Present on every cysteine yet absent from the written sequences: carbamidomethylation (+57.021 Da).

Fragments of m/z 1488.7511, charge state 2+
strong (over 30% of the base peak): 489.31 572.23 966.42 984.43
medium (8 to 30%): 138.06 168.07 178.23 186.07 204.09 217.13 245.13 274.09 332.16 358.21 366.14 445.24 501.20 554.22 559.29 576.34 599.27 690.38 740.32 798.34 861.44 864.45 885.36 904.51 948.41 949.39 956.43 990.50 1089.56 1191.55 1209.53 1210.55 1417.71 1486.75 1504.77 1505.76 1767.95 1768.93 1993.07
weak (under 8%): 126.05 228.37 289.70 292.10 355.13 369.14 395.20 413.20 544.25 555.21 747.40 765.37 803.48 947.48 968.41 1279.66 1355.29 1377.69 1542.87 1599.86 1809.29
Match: ADGEQAPESVPQPAGPEALEVTLNSPFLL, 90%
Elemental formula: C132H206N32O46; Theoretical neutral mass: 2975.4764 Da; Matched intensity: 58%; Backbone bonds with an ion: 13 of 28; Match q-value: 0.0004; Measured neutral mass: 2975.488 Da; Cleavage: one end was not made by the enzyme
Interpreted peaks: 984.43 b10, 966.42 b10-H2O, 489.31 y4, 572.23 b6, 245.13 int. PF, 576.34 y5, 1209.53 b12, 358.21 int. PFL, 798.34 b8, 1993.07 y19, 885.36 b9, 904.51 y8, 1767.95 y17, 217.13 int. PF-CO, 332.16 int. SPF, 554.22 b6-H2O, 501.20 b5, 1191.55 b12-H2O, 690.38 y6, 445.24 int. SPFL, 956.43 a10, 1542.87 y14, 355.13 b4-H2O, 413.20 int. PESV, 803.48 y7, 1599.86 y15, 555.21 b6-NH3

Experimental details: The digestion used trypsin. The peptide ions were fragmented by HCD; the mass spectrometer was Orbitrap Fusion Lumos.